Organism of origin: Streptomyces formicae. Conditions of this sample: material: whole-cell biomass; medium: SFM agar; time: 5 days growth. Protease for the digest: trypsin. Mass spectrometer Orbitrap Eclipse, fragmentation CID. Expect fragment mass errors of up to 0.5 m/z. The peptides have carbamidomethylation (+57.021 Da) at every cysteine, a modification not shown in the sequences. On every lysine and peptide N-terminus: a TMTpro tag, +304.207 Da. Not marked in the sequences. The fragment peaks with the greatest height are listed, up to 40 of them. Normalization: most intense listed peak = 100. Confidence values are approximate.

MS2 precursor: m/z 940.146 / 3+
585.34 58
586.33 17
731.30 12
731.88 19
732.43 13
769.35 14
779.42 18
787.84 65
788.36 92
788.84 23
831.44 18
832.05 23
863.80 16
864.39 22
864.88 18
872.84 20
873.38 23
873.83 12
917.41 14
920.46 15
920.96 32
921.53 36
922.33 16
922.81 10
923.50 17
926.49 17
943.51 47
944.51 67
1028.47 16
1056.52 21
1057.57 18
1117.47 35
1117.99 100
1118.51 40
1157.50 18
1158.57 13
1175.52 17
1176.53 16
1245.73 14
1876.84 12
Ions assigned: 585.34 is y5+, 586.33 is y5+ 13C, 731.30 is b11++, 732.43 is y6+, 769.35 is b4+, 788.36 is b12++, 831.44 is b13++, 872.84 is b14-H2O++, 923.50 is b6-H2O+, 926.49 is y8-NH3+, 943.51 is y8+, 1028.47 is b7+, 1056.52 is y9+, 1057.57 is y9+ 13C, 1117.99 is b18++, 1157.50 is y10+ or b8-H2O+, 1175.52 is b8+
Possible identities:
- FTSETASFGNDLSTLPNFPAEIR (probable, 90%)
Molecular formula: C120[13C]7H193N29[15N]2O41
Monoisotopic mass: 2817.4146 Da
Explained intensity: 48%
Neutral mass: 2817.416 Da